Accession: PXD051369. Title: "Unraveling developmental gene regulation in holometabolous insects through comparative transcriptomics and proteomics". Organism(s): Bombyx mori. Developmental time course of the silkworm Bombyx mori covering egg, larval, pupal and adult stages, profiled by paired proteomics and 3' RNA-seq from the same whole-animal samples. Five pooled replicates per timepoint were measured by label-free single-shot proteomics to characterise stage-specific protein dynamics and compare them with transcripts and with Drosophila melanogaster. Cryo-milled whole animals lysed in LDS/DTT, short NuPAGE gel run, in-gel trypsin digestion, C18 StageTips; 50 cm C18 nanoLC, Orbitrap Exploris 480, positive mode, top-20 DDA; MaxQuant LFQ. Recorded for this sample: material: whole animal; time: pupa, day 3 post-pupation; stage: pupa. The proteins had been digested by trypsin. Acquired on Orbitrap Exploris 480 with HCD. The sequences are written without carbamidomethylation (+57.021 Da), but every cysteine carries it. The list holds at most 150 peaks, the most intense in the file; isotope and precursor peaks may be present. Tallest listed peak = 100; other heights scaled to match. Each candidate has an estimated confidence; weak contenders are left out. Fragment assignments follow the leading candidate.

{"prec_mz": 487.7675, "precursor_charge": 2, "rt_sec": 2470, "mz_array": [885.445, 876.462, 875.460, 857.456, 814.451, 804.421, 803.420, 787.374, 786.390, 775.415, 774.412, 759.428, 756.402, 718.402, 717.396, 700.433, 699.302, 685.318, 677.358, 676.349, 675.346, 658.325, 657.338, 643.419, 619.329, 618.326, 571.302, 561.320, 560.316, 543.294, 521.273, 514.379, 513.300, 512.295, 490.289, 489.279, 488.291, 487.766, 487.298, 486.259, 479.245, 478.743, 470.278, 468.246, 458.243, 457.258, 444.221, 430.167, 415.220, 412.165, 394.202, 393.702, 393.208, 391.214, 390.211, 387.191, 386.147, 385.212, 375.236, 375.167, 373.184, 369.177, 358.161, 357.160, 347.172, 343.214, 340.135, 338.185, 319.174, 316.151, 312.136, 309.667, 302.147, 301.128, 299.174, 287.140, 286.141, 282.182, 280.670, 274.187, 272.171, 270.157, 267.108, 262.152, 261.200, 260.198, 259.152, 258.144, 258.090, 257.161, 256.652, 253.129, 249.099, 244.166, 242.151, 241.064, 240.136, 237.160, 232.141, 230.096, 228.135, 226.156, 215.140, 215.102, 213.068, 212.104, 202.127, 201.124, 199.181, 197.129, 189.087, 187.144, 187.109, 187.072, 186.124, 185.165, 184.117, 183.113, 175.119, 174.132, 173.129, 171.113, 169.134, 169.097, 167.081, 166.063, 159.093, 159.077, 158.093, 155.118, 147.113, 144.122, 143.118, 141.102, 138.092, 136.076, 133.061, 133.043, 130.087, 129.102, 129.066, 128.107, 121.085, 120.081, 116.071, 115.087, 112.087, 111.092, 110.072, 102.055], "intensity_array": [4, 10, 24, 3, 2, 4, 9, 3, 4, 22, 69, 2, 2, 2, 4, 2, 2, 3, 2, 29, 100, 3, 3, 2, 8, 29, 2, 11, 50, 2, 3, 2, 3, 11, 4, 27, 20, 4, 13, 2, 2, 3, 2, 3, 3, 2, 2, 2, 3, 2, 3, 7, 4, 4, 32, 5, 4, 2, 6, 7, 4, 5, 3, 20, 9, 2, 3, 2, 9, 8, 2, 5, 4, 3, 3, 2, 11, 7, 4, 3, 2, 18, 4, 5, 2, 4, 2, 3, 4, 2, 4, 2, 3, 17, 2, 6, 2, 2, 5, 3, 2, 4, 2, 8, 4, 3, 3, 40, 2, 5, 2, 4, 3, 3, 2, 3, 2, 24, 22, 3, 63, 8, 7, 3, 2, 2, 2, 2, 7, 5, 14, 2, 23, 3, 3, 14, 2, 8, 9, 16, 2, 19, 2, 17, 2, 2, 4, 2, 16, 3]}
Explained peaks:
175.12  y1
232.14  y2
319.17  y3
390.21  y4
560.32  y6
675.35  y7
774.41  y8
875.46  y9
201.12  b2
415.22  b4
158.09  y1-NH3
302.15  y3-NH3
373.18  y4-NH3
543.29  y6-NH3
657.34  y7-H2O
756.40  y8-H2O
857.46  y9-H2O
183.11  b2-H2O
282.18  b3-H2O
468.25  b5-H2O
173.13  a2
487.77  precursor++
143.12  int. AV-CO
159.08  int. AS
171.11  int. AV
187.07  int. DA
187.11  int. VD-CO
215.10  int. VD
240.14  int. VAS-H2O
242.15  int. AVA
258.14  int. VAS
286.14  int. VDA
316.15  int. TVD
385.21  int. VDAV
387.19  int. TVDA
112.09  imm R-NH3
144.12  int. AV-CO isotope
174.13  a2 isotope
184.12  b2-H2O isotope
202.13  b2 isotope
391.21  y4 isotope
561.32  y6 isotope
676.35  y7 isotope
677.36  y7 2nd isotope
775.42  y8 isotope
876.46  y9 isotope
Top hit: VTVDAVASGR
Reliability: 99%
Lower-ranked matches: none found
Theoretical neutral mass: 973.5193 Da
Mass error: +1.2 ppm
Intensity explained: 55%
Bonds covered: 8 of 9
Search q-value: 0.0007
From protein: Fatty acid synthase (O01678)
Protein's organism: Bombyx mori
Residues whose order the peaks leave open: A5-V6